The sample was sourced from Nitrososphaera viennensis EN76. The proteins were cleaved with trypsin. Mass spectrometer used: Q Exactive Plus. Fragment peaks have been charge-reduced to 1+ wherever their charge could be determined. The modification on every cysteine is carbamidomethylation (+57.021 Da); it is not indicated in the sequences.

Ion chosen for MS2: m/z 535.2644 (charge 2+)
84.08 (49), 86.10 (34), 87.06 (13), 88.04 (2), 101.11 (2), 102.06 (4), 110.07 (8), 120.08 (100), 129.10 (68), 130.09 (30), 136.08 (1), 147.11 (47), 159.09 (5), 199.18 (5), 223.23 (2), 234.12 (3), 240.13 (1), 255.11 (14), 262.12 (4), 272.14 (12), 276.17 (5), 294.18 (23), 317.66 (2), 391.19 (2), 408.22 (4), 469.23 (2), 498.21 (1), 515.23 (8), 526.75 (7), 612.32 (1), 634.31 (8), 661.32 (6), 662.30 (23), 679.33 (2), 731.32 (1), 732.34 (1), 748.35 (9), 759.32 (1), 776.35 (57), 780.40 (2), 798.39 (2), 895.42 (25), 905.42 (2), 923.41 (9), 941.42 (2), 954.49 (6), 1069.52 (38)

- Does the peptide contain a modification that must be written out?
  No, none to report.

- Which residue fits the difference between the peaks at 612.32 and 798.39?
  Gap: 186.07 | Match: tryptophan (W) | Residue mass: 186.08

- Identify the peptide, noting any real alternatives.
  DRWGFNFK [0.99]

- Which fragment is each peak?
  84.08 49 immonium K-NH3
86.10 34 unassigned
87.06 13 immonium N
88.04 2 a1
101.11 2 immonium K
102.06 4 unassigned
110.07 8 unassigned
120.08 100 immonium F
129.10 68 y1-H2O
130.09 30 y1-NH3
136.08 1 unassigned
147.11 47 y1
159.09 5 immonium W
199.18 5 unassigned
223.23 2 unassigned
234.12 3 int(FN-CO)
240.13 1 unassigned
255.11 14 b2-NH3
262.12 4 int(FN)
272.14 12 b2
276.17 5 y2-H2O
294.18 23 y2
317.66 2 unassigned
391.19 2 y3-NH3
408.22 4 y3
469.23 2 y7-NH3^2
498.21 1 b4-NH3
515.23 8 b4
526.75 7 precursor-NH3^2
612.32 1 y5
634.31 8 a5
661.32 6 unassigned
662.30 23 b5
679.33 2 unassigned
731.32 1 unassigned
732.34 1 unassigned
748.35 9 a6
759.32 1 b6-NH3
776.35 57 b6
780.40 2 unassigned
798.39 2 y6
895.42 25 a7
905.42 2 unassigned
923.41 9 b7
941.42 2 unassigned
954.49 6 y7
1069.52 38 precursor

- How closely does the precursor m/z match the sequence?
  m/z (calc) = 535.2643; error = +0.1 ppm.

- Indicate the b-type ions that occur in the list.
  b2, b4, b5, b6 and b7.

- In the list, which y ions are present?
  y1, y2, y3, y5, y6 and y7.